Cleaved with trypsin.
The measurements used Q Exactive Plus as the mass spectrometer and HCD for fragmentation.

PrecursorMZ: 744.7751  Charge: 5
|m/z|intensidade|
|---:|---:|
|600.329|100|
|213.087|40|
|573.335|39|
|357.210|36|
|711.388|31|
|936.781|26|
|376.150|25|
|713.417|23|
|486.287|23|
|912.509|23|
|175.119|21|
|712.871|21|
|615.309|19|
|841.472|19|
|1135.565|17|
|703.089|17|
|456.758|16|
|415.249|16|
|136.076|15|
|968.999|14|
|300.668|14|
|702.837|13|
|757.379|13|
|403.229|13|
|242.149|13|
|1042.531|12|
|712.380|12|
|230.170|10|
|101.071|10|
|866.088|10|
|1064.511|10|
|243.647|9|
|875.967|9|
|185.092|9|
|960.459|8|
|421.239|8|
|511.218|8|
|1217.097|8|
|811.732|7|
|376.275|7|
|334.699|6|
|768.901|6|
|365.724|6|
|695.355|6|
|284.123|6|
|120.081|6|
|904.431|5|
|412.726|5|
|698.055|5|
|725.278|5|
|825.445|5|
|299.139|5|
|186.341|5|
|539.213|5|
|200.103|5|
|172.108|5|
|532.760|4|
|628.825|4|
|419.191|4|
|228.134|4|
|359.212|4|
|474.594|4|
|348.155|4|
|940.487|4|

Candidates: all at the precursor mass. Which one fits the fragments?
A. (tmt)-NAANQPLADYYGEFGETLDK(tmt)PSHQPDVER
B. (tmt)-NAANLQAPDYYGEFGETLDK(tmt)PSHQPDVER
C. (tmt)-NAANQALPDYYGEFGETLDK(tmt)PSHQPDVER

(tmt)-NAANLQAPDYYGEFGETLDK(tmt)PSHQPDVER, labeled B.

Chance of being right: 99%
What each peak is: 101.071 = Q immonium, 120.081 = F immonium, 136.076 = Y immonium, 172.108 = internal QA-28, 175.119 = y1, 185.092 = internal PS, 200.103 = internal QA, 213.087 = internal PD, 228.134 = internal NL, 230.170 = intact tag, 242.149 = internal LQ, 284.123 = internal APD, 376.150 = internal PDY, 403.229 = y3, 415.249 = b2, 474.594 = y10(3+), 486.287 = b3, 532.760 = y9(2+), 539.213 = internal PDYY, 600.329 = b4, 615.309 = y5, 695.355 = y16(3+), 711.388 = y10(2+), 713.417 = b5, 725.278 = internal PDYYGE, 757.379 = y18(3+), 768.901 = y11(2+), 811.732 = y19(3+), 825.445 = y12(2+), 841.472 = b6, 866.088 = y20(3+), 875.967 = y13(2+), 904.431 = y21(3+), 912.509 = b7, 936.781 = y22(3+), 940.487 = y14(2+), 960.459 = y23(3+), 968.999 = y15(2+), 1042.531 = y16(2+), 1064.511 = y9, 1135.565 = y18(2+), 1217.097 = y19(2+)